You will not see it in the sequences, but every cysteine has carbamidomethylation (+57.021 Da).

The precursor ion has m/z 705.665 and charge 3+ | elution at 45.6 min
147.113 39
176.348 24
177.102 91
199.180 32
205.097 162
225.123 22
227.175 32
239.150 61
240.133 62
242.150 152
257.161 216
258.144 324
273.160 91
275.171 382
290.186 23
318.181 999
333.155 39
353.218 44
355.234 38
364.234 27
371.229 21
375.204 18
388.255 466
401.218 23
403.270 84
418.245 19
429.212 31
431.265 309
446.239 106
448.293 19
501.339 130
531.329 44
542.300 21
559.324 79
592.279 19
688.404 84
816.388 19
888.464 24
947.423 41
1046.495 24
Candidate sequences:
1. VDSVHDM[+15.9949]AEQVGVANTAPMK, 0.60
Interpreted peaks: 147.113 y(1); 375.204 y(3); 429.212 y(4)-17; 446.239 y(4); 888.464 y(9)

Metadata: The origin of the sample is Segatella baroniae B14. Sample details: strain: B14; material: cells; medium: M2-B. The digestion used trypsin. For these measurements the instrument was Q Exactive HF and fragmentation was done by HCD.